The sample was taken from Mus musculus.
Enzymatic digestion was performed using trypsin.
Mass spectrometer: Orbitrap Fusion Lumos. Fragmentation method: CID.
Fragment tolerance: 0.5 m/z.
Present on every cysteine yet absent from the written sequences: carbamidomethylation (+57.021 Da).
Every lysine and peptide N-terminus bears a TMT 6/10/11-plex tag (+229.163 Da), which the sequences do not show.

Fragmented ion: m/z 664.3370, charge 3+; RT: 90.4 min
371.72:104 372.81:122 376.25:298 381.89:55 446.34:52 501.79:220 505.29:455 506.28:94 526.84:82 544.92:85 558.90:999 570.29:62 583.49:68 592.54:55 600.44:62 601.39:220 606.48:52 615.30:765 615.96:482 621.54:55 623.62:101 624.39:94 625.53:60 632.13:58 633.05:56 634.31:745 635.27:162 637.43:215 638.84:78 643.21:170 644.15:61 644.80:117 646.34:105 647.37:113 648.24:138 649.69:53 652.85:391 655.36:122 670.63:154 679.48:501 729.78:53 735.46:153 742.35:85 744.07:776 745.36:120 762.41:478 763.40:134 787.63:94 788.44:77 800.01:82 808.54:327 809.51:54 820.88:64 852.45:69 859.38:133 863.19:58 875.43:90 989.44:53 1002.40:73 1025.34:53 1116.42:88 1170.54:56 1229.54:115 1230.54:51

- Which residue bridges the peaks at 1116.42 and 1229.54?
  The residue matching the gap of 113.12 is leucine or isoleucine (L/I), residue mass 113.08.

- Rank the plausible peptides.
  LHM(+15.99)DMENLQEEK [highly likely] / LHMDM(+15.99)ENLQEEK [less likely]
The peaks do not settle the modification site.

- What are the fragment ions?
  b7++ 558.90, b10++ 744.07, b8++ 615.30, y3+ 634.31, b9++ 679.48, y4+ 762.41, y2+ 505.29, b11++ 808.54, y1+ 376.25, b6++ 501.79, y3+ isotope 635.27, y4+ isotope 763.40, y4-NH3+ 745.36, b8+ 1229.54, b4++ 371.72, y2+ isotope 506.28, y5+ 875.43, b7+ 1116.42, b4+ 742.35, b6+ 1002.40, y4++ 381.89, y6+ 989.44, b8+ isotope 1230.54

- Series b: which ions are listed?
  b4, b6, b7, b8, b9, b10 and b11.

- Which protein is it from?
  Sarcolemmal membrane-associated protein (Slmap, Q3URD3), residues 572 to 583.

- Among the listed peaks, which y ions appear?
  y1, y2, y3, y4, y5 and y6.

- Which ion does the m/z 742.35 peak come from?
  Peak m/z 742.35 -> b4+: the first 4 residues (LHMD), charge 1+.